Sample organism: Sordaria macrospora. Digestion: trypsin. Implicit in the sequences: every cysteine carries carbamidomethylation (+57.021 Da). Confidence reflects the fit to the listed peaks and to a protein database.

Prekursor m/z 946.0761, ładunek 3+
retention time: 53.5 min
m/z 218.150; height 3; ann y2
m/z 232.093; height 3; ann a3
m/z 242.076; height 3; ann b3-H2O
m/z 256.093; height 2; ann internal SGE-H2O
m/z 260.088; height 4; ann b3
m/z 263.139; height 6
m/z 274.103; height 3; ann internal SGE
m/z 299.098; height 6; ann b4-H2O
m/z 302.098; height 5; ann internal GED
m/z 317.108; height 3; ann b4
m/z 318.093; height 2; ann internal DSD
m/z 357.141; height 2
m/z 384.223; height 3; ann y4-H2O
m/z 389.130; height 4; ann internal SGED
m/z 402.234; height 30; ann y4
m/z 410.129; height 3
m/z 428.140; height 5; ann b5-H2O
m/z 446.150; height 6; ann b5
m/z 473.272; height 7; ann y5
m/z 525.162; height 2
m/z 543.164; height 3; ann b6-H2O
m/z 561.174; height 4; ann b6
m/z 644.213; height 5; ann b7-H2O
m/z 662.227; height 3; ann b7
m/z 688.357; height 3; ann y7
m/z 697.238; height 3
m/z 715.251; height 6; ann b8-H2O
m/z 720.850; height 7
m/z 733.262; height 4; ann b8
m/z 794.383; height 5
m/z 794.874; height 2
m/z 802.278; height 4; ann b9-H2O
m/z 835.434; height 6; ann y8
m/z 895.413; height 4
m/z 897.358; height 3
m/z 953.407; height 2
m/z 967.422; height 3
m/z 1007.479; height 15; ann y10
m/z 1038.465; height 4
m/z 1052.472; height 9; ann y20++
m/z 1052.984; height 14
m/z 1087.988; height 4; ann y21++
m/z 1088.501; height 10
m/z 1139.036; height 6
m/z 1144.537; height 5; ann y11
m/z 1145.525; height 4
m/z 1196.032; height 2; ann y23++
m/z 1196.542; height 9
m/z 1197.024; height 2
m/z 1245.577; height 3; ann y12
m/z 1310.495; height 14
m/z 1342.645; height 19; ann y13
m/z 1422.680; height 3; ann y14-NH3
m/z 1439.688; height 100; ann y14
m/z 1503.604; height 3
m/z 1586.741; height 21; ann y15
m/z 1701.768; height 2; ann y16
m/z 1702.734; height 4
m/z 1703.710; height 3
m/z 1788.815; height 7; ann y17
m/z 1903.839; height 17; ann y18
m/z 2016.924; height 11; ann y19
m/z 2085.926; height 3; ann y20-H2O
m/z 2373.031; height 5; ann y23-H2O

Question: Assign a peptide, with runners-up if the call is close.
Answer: DGSGEDTASIDSDFPPTHGDFSQAPSAK
Certainty: 0.99

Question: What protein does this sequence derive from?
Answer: PX domain-containing protein (SMACR_00076, A0A8S8ZIT5), residues 466 to 493.

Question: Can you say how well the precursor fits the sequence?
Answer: The error is -1.5 ppm, given a calculated m/z of 946.0775.

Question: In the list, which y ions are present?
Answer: y2, y4, y5, y7, y8, y10, y11, y12, y13, y14, y15, y16, y17, y18, y19, y20, y21 and y23.